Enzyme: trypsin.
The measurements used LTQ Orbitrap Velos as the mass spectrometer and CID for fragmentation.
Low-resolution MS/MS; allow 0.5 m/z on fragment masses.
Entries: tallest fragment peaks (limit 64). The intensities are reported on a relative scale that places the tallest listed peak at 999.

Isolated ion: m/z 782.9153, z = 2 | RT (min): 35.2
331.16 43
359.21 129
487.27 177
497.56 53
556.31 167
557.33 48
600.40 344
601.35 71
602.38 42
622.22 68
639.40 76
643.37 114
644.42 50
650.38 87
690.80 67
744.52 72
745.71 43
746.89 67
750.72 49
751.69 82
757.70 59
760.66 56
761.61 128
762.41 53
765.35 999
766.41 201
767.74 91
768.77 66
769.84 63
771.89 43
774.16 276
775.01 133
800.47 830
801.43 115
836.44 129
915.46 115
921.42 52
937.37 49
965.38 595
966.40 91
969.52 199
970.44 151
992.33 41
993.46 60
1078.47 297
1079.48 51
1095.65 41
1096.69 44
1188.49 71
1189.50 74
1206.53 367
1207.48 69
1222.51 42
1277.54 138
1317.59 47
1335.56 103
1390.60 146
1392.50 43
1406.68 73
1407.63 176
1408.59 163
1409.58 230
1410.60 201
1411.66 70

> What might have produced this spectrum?
[TMT6plex]-EQYDAELQALR (prob. 99%)

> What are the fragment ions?
331.16  a1
359.21  y3 or b1
487.27  b2 or y4
600.40  y5
601.35  y5 iso1
622.22  a3
650.38  b3
765.35  b4
766.41  b4 iso1
774.16  prec-H2O 2+
800.47  y7
801.43  y7 iso1
836.44  b5
915.46  y8
937.37  a6
965.38  b6
966.40  b6 iso1
1078.47  b7 or y9
1206.53  y10 or b8
1277.54  b9
1390.60  b10

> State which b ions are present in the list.
b3, b4, b5, b6, b9 and b10.

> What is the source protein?
Cingulin-like protein 1 (Cgnl1, Q6AW69), residues 779 to 789.